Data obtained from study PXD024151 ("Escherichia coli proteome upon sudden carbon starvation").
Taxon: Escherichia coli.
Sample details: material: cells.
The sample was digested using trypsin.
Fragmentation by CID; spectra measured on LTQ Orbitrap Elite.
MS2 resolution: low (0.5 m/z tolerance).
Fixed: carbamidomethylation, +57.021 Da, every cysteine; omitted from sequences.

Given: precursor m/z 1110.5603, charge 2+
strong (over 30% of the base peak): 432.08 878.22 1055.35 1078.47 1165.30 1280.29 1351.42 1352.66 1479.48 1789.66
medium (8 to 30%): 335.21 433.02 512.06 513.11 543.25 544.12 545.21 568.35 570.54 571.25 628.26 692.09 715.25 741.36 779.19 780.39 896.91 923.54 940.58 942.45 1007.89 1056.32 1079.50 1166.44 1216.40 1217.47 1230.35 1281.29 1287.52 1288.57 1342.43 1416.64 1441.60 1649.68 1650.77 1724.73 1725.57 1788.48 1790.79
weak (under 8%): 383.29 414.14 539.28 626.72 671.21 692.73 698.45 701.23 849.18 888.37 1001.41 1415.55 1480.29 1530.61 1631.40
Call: DALEAAGLKADSAEVSM[Oxidation]IPSTK
Confidence: 0.99
Next best: none in contention
Mods: oxidation on M17; Elemental formula: C93H158N24O36S; Precursor error: +3.1 ppm; Bond coverage: 13 of 21; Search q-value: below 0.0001; Source protein: Probable transcriptional regulatory protein YebC (yebC, P67176); Location: 184-205; Protein's organism: Escherichia coli; Residues whose order the peaks leave open: D1-A6, A13-E14, S20-K22
Peak assignments: 335.21 y3; 414.14 y4-H2O; 432.08 y4; 433.02 y4 iso1; 543.25 a6; 545.21 y5; 571.25 b6; 628.26 b7; 692.09 y6; 741.36 b8; 779.19 y7; 780.39 y7 iso1; 878.22 y8; 1055.35 b11; 1056.32 b11 iso1; 1078.47 y10; 1079.50 y10 iso1; 1165.30 y11; 1166.44 y11 iso1; 1280.29 y12; 1281.29 y12 iso1; 1342.43 b14; 1351.42 y13; 1441.60 b15; 1479.48 y14; 1480.29 y14 iso1; 1649.68 y16; 1650.77 y16 iso1; 1788.48 b18